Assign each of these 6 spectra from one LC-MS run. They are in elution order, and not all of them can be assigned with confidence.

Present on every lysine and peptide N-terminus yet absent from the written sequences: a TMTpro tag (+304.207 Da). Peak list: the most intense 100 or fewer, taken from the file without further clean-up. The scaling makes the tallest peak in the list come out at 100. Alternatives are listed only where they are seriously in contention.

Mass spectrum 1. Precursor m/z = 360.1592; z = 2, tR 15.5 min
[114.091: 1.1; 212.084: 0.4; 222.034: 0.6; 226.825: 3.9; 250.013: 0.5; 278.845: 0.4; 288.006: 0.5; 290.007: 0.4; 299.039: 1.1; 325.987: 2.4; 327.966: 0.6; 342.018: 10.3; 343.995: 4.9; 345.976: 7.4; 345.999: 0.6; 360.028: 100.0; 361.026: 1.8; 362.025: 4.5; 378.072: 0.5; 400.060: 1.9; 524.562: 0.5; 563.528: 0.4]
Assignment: unknown

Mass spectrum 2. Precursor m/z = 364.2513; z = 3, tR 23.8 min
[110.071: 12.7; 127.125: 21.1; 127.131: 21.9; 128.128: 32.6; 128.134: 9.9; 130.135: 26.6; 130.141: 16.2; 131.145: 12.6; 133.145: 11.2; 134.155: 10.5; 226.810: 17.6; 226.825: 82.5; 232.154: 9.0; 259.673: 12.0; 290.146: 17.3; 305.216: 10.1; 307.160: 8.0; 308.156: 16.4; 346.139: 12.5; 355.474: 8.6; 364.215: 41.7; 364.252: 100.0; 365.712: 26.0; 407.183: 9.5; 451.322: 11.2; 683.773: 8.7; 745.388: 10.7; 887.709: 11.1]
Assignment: unidentified

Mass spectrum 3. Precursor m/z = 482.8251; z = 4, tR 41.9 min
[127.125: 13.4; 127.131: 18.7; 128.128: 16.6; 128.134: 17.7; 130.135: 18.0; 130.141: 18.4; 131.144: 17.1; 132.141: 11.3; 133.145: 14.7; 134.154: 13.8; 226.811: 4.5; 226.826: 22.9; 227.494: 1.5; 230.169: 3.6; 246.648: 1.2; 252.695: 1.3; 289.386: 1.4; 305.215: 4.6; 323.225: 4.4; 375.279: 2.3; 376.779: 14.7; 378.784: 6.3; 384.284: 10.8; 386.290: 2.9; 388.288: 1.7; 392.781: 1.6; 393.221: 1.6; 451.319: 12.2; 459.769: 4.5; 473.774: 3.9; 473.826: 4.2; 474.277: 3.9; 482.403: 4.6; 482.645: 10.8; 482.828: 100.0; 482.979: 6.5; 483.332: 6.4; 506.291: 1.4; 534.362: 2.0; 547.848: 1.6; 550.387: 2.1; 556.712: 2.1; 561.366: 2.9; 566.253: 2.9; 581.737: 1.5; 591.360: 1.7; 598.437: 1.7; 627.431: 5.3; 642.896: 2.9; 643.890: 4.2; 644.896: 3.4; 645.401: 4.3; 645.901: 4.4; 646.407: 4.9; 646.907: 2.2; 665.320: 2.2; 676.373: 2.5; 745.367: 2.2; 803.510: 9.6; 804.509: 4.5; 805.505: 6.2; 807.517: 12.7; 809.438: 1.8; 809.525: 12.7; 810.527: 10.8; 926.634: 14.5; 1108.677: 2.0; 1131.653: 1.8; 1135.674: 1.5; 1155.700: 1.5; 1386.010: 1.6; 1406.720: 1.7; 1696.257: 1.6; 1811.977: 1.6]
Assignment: no peptide assigned

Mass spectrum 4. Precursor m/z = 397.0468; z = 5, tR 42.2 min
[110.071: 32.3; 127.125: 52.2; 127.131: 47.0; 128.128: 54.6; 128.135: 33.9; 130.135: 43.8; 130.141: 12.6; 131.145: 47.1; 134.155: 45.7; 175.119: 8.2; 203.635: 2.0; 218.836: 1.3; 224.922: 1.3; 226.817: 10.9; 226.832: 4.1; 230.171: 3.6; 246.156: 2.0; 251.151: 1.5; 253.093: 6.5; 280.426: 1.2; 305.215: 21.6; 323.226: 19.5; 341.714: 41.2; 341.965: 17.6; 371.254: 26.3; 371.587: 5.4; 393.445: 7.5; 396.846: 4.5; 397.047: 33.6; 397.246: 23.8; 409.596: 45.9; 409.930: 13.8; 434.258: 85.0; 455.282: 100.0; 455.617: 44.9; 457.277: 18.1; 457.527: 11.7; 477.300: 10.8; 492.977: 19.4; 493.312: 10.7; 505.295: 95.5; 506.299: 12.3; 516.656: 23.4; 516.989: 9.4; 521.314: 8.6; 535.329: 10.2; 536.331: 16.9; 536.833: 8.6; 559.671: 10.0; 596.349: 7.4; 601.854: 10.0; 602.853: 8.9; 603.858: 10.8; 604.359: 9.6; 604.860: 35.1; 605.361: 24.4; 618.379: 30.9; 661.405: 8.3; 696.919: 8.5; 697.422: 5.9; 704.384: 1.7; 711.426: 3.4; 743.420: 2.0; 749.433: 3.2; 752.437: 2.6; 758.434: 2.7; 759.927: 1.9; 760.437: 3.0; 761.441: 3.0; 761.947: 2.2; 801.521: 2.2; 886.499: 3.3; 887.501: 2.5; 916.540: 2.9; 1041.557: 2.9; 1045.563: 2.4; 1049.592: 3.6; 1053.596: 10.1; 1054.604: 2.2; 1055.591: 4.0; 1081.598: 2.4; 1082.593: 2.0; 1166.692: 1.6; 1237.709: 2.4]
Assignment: none found

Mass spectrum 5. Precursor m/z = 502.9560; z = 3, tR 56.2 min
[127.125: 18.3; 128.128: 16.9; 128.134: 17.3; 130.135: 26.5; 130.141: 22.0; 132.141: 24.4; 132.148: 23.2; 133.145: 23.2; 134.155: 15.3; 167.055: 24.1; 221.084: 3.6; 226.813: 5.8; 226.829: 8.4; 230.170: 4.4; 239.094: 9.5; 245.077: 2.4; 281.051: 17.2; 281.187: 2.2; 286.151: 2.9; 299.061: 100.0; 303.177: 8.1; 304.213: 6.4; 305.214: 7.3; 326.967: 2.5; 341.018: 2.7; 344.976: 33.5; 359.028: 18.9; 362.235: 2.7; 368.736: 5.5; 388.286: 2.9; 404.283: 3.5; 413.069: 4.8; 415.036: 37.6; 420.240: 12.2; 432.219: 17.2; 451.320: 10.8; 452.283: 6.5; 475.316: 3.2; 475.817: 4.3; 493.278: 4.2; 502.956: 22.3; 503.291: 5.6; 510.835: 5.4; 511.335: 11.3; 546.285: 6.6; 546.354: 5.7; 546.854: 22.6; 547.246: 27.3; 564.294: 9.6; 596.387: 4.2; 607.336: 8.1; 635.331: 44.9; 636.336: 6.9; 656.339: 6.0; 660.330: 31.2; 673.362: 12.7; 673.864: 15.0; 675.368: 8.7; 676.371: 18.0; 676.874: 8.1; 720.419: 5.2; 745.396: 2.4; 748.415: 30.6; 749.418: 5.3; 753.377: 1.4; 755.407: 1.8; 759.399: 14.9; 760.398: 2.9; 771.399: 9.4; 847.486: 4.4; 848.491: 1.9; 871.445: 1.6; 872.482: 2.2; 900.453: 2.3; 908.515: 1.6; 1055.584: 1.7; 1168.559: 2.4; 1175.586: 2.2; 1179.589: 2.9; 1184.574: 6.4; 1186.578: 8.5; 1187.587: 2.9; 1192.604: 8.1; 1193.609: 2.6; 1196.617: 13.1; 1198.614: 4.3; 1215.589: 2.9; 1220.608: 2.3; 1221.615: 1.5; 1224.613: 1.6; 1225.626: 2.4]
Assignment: FFGDEKR (confidence 40%)
Peaks accounted for:
130.135: reporter ion
132.141: reporter ion
132.148: reporter ion
133.145: reporter ion
502.956: precursor+++
130.141: reporter ion
127.125: reporter ion
128.134: reporter ion
128.128: reporter ion
134.155: reporter ion
771.399: b4
305.214: whole tag
452.283: b1
304.213: y2++
503.291: precursor+++ 13C
368.736: y3++
900.453: b5
1055.584: y6
908.515: y5

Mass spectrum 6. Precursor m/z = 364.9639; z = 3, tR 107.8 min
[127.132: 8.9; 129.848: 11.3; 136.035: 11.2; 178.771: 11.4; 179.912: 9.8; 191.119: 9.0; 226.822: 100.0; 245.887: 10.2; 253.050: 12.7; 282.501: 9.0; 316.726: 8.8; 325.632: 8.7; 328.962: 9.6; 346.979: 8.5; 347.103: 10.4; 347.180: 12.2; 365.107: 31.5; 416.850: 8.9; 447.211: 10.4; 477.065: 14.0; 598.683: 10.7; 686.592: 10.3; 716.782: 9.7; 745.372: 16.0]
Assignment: no confident match

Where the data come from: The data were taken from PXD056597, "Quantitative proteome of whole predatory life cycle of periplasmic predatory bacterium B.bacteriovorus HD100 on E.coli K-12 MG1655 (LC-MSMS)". Biological source: Bdellovibrio bacteriovorus HD100. Recorded for this sample: strain: HD100 and K-12 MG1655; material: cell pellet; genotype: wild type; medium: Ca/HEPES buffer. Protein digestion was performed with trypsin. Instrument used: Orbitrap Fusion Lumos.